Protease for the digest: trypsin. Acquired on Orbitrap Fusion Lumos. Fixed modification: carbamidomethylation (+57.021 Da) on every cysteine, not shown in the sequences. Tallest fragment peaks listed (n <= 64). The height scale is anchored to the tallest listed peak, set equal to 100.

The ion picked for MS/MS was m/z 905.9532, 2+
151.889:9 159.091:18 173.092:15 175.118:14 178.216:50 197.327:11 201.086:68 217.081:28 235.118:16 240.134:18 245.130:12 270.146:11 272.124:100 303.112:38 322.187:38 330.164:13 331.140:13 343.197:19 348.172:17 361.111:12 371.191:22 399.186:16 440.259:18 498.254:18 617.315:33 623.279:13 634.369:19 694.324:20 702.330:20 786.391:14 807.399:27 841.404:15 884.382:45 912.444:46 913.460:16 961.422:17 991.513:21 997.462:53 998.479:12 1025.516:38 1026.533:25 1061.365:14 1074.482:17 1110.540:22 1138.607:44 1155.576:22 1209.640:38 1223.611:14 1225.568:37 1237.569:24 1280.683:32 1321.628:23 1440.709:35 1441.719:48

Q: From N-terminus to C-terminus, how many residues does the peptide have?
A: Residue count: 18.

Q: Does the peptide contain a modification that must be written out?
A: No, none.

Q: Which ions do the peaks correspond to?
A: 348.172 = y3 +EVT; 617.315 = y6 +PTA; 841.404 = y8 +SH; 912.444 = y9 +A; 1025.516 = y10 +L; 1138.607 = y11 +L; 1209.640 = y12 +A; 1280.683 = y13 +A; 1440.709 = y14 +C; 201.086 = b2 +AE; 272.124 = b3 +A; 371.191 = b4 +V; 330.164 = y3-H2O; 173.092 = a2; 343.197 = a4; 270.146 = PTA internal; 303.112 = CAA internal; 331.140 = AVC internal; 399.186 = PTAE internal; 498.254 = PTAEV internal; 1441.719 = y14 iso1

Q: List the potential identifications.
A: AEAVCAALLASHPTAEVT
ID confidence: 99%

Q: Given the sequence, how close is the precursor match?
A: Theoretical m/z 905.9538; mass error -0.7 ppm.

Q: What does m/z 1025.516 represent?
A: The ion y10 accounts for m/z 1025.516: the last 10 residues (LASHPTAEVT), charge 1+.

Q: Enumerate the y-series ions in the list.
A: y3, y6, y8, y9, y10, y11, y12, y13 and y14.